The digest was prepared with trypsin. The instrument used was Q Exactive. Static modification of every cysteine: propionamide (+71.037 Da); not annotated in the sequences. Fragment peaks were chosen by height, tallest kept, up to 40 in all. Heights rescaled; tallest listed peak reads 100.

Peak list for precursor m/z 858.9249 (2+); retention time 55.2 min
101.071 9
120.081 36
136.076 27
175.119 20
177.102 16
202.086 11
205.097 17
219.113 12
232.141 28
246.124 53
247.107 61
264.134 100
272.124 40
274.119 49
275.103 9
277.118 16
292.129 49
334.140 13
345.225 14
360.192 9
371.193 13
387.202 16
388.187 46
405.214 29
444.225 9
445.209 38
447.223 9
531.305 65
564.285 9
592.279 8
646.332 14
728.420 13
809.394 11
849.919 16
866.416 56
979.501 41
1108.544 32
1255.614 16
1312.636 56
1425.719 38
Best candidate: QYLGFELGYDWLGR (confident)
Elemental formula: C82H113N19O22
Calculated mass: 1715.8308 Da
Error: +2.6 ppm
Explained intensity: 80%
Bond coverage: 12 of 13
Order taken from the database: Q1-Y2
Peak annotations:
101.071 9 <a1>
120.081 36 <imm F>
136.076 27 <imm Y>
175.119 20 <y1>
177.102 16 <int(GF-CO)>
202.086 11 <?>
205.097 17 <int(GF)>
219.113 12 <?>
232.141 28 <y2>
246.124 53 <?>
247.107 61 <?>
264.134 100 <a2>
272.124 40 <?>
274.119 49 <b2-H2O>
275.103 9 <b2-NH3>
277.118 16 <int(FE)>
292.129 49 <b2>
334.140 13 <int(GFE)>
345.225 14 <y3>
360.192 9 <?>
371.193 13 <?>
387.202 16 <b3-H2O>
388.187 46 <b3-NH3>
405.214 29 <b3>
444.225 9 <b4-H2O>
445.209 38 <b4-NH3>
447.223 9 <int(LGFE)>
531.305 65 <y4>
564.285 9 <?>
592.279 8 <b5-NH3>
646.332 14 <y5>
728.420 13 <?>
809.394 11 <y6>
849.919 16 <prec-H2O++>
866.416 56 <y7>
979.501 41 <y8>
1108.544 32 <y9>
1255.614 16 <y10>
1312.636 56 <y11>
1425.719 38 <y12>